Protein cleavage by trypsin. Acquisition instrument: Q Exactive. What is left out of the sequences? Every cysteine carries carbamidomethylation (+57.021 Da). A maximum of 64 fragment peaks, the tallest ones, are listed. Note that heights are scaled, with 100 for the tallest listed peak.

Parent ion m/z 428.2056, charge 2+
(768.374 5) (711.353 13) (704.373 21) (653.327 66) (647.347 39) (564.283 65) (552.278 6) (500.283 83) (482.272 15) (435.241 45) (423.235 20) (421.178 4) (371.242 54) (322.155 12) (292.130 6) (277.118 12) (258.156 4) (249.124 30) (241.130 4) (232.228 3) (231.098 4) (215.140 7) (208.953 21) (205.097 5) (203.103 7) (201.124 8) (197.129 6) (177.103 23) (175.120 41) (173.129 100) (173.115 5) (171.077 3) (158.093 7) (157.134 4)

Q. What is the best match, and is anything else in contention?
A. {"SGFEIM(+15.99)R": "99%"}

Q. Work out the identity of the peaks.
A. [(158.093, "y(1)-NH3"), (175.120, "y(1)"), (258.156, "y(2)-CH4SO"), (292.130, "b(3)"), (322.155, "y(2)"), (371.242, "y(3)-CH4SO"), (435.241, "y(3)"), (500.283, "y(4)-CH4SO"), (564.283, "y(4)"), (704.373, "y(6)-CH4SO"), (711.353, "y(5)"), (768.374, "y(6)")]

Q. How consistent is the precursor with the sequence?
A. Computed m/z 428.2051, giving +1.2 ppm error.

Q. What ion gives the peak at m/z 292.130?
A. m/z 292.130 is b(3): the first 3 residues (SGF), charge 1+.

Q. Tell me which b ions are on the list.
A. b3.

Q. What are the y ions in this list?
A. y1, y2, y3, y4, y5 and y6.